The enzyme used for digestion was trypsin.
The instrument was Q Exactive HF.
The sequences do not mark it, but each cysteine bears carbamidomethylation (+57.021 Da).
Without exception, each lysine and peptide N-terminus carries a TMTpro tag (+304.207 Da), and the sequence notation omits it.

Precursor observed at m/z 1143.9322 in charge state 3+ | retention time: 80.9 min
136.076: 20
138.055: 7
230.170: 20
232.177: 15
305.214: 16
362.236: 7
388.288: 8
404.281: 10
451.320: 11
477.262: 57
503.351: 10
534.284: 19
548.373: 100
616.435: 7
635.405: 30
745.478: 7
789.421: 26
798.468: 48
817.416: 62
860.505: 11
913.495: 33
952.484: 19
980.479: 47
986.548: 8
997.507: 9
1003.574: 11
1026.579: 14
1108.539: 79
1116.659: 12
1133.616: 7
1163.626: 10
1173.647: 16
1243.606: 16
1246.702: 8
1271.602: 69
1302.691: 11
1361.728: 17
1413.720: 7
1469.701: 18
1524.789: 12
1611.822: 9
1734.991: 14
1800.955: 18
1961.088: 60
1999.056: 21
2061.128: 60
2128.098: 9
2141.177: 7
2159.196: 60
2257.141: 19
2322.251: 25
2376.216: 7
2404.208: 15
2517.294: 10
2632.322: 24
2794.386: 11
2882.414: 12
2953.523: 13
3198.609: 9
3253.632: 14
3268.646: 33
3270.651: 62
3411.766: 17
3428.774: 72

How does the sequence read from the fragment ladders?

The 3+ precursor at m/z 1143.9322 corresponds to a neutral mass of 3428.775 Da.

y series, reading in from the C-terminus, initial value water plus a proton (19.018):
y1 451.320: +432.302 = K(+304.21)
y2 548.373: +97.053 = P
y3 635.405: +87.032 = S
y4 798.468: +163.063 = Y
y5 913.495: +115.027 = D
y6 1026.579: +113.084 = L/I
y7 1173.647: +147.068 = F
y8 1302.691: +129.044 = E
y9 1734.991: +432.300 = K(+304.21)
y11 1961.088: +226.097 = a gap (could be E + P, in either order)
y13 2159.196: +198.108 = a gap (could be P + T, in either order)
y14 2322.251: +163.055 = Y
y(n) 2953.523: +631.272 = a stretch of undetermined residues
Intact peptide (MH+) less the final y ion: 476.26 = a gap (could be D + G, after taking off the terminal +304.21, in either order)

In the b series, reading runs from the N-terminus and begins at a proton (1.007):
b1 362.236: +361.229 = G with the terminal +304.21
b2 477.262: +115.026 = D
b3 534.284: +57.022 = G
b5 817.416: +283.132 = a gap (could be P + W, in either order)
b6 980.479: +163.063 = Y
b7 1108.539: +128.060 = Q
b8 1271.602: +163.063 = Y
b10 1469.701: +198.099 = a gap (could be P + T, in either order)
b(n) 2128.098: +658.397 = a stretch of undetermined residues
b(n) 2257.141: +129.043 = E
b(n) 2404.208: +147.067 = F
b(n) 2517.294: +113.086 = L/I
b(n) 2632.322: +115.028 = D
b(n) 2882.414: +250.092 = a gap (could be S + Y, in either order)
Last b -> MH+ - H2O (whole peptide): 529.36 = a gap (could be K(+304.21) + P, in either order)

So far the sequence reads GDG{283.132}YQY{198.099}{226.097}KEFLDYSPK, with masses in place of the unread parts. Each L may be isoleucine.

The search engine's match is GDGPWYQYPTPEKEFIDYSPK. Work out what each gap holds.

The gap of 283.132 is PW, calculated 283.132.
The gap of 198.099 is PT, calculated 198.100.
The gap of 226.097 is PE, calculated 226.095.
The peptide's calculated mass is 3428.775 Da.

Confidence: 99%
Annotated peaks: 548.37 y2, 1108.54 b7, 1271.60 b8, 817.42 b5, 1961.09 y11, 2159.20 y13, 477.26 b2, 798.47 y4, 980.48 b6, 913.50 y5, 635.41 y3, 789.42 a5, 2322.25 y14, 2632.32 b17, 136.08 Y immonium, 534.28 b3, 2257.14 b14, 952.48 a6, 1469.70 b10, 1243.61 a8, 1173.65 y7, 305.21 whole tag, 2404.21 b15, 1734.99 y9, 1026.58 y6, 2953.52 y19, 2882.41 b19, 451.32 y1, 1302.69 y8, 2517.29 b16, 2128.10 b13, 986.55 internal PTPEKE, 2141.18 y13-18, 2376.22 a15, 362.24 b1